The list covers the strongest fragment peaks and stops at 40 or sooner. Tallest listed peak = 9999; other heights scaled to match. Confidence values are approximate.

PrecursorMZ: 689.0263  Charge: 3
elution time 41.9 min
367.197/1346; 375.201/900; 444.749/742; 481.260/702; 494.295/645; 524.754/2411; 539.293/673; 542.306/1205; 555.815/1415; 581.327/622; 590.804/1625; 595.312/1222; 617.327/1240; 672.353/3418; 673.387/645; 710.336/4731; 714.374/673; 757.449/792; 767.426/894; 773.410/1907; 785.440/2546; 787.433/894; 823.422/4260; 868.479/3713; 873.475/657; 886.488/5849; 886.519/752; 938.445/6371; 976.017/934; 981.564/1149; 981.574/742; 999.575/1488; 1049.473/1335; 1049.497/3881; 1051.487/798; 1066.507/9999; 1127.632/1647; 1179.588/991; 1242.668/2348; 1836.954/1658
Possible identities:
  VKDLSEITIQDIDDLYGK (very strong)
Mods: none
Chemical formula: C91H149N21O33
Calculated monoisotopic mass: 2064.0627 Da
Precursor error: -2.7 ppm
Backbone bonds with an ion: 9 of 17
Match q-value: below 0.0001
Protein: Cytosine-specific methyltransferase (CCNA_01085, A0A0H3C5I3)
Neutral mass: 2064.057 Da
Order taken from the database: V1-E6, D14-L15, Y16-K18
Peaks accounted for:
m/z 367.197: y3
m/z 595.312: y5
m/z 710.336: y6
m/z 823.422: y7
m/z 938.445: y8
m/z 1066.507: y9
m/z 1179.588: y10
m/z 672.353: b6
m/z 785.440: b7
m/z 886.488: b8
m/z 999.575: b9
m/z 1127.632: b10
m/z 1242.668: b11
m/z 1049.473: y9-NH3
m/z 524.754: y9-H2O^2
m/z 767.426: b7-H2O
m/z 868.479: b8-H2O
m/z 981.564: b9-H2O
m/z 757.449: a7
Likely interfering peptide: ILDLIQHDAGLSVAEIAER, 3+, precursor 688.38. Ions: y3 375.201, y5 617.327, y7 787.433, y17 1836.954

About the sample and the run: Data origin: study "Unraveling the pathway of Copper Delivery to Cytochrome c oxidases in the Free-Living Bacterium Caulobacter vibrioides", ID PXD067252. The sample under study is from Caulobacter vibrioides NA1000. The protease used was trypsin. MS instrument: timsTOF Pro.